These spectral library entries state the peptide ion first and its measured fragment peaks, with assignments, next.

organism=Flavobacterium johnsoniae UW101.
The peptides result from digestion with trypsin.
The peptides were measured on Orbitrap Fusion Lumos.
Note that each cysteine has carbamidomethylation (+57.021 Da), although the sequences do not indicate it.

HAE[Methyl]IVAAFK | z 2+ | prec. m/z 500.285
99.470	59	?
99.570	63	?
102.654	57	?
110.039	87	?
110.068	95	?
110.071	999	immonium H
120.080	676	immonium F
120.349	79	?
121.055	75	?
124.830	90	?
129.102	455	y(1)-H2O
130.086	386	y(1)-NH3
130.091	95	?
136.075	208	?
138.426	91	?
147.113	484	y(1)
175.119	170	?
181.108	334	a(2)
199.109	118	?
209.103	610	b(2)
210.609	116	?
211.906	122	?
216.097	148	?
250.779	105	?
294.180	248	y(2)
319.707	136	?
334.152	226	b(3)-H2O
343.610	130	?
352.161	239	b(3)
365.219	165	y(3)
386.229	114	?
465.246	244	b(4)
529.260	139	?
551.160	121	?
593.304	160	?
635.350	369	b(6)
640.122	133	?
678.389	155	a(7)
706.390	376	b(7)
729.591	126	?
771.446	168	?
774.728	147	?
791.468	379	y(7)
793.566	125	?
824.206	118	?
862.503	490	y(8)
863.767	134	?
886.441	150	?
891.645	147	?
Reliability: 90%

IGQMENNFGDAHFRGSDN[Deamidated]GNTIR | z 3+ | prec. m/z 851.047
167.081	79	?
169.060	156	?
171.112	180	b(2)
175.118	317	y(1)
186.087	224	internal-GQ
188.139	124	?
261.090	79	internal-ME
271.175	70	a(3)
288.202	462	y(2)
299.171	464	b(3)
317.127	96	internal-GQM
389.250	177	y(3)
406.796	67	?
560.314	999	y(5)
619.298	176	y(11)++
629.339	102	?
657.327	144	y(6)-H2O
674.348	74	?
675.341	661	y(6)
687.832	69	y(12)++
688.328	174	?
723.347	777	y(13)++
780.860	82	y(14)++
782.997	80	?
783.337	168	?
788.669	61	?
809.372	299	?
809.872	509	?
825.029	80	?
882.904	281	y(16)++
886.378	109	?
922.422	65	?
931.419	141	y(17)-NH3++
931.909	90	?
934.421	156	?
939.927	181	y(17)++
940.427	376	y(17)++ isotope
984.483	73	?
988.440	151	y(18)-NH3++
996.946	501	y(18)++
1030.510	180	?
1043.954	72	?
1052.463	109	y(19)-H2O++
1052.963	283	y(19)-NH3++
1061.470	249	y(19)++
1061.969	702	?
1070.010	83	?
1094.508	73	?
1110.476	87	?
1118.480	108	y(20)-NH3++
1126.989	201	y(20)++
1127.487	400	y(20)++ isotope
1183.508	91	?
1184.032	63	?
1205.502	103	?
1211.025	82	y(22)-NH3++
1219.528	109	y(22)++
1220.034	179	y(22)++ isotope
1220.552	123	?
1234.479	62	?
1319.547	117	?
1434.594	82	?
1558.092	71	?
1563.623	71	?
Reliability: 98%